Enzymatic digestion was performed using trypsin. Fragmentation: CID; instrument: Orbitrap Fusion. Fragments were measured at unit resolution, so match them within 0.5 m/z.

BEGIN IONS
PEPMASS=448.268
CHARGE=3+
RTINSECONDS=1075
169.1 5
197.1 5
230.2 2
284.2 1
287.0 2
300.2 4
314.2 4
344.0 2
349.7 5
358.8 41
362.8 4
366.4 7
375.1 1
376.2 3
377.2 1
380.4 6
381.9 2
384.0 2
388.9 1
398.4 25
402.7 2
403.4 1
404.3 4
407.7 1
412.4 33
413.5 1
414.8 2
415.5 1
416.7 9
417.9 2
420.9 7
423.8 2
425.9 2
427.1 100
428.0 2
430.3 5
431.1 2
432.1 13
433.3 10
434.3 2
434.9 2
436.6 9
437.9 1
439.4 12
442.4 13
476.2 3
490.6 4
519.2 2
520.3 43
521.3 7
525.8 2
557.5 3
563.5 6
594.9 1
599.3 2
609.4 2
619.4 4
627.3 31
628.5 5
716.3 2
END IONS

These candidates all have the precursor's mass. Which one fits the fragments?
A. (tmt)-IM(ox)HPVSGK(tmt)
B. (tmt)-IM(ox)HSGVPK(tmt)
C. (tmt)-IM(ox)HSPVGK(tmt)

A.

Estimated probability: 99%
Fragment ions:
m/z 427.1: y6++
m/z 520.3: y3+
m/z 358.8: y5++
m/z 412.4: b5++
m/z 627.3: b3+
m/z 442.4: parent-H2O+++
m/z 521.3: y3+ M+1
m/z 628.5: b3+ M+1
m/z 314.2: b3++
m/z 619.4: y4+
m/z 362.8: b4++
m/z 376.2: y1+
m/z 599.3: a3+
m/z 377.2: y1+ M+1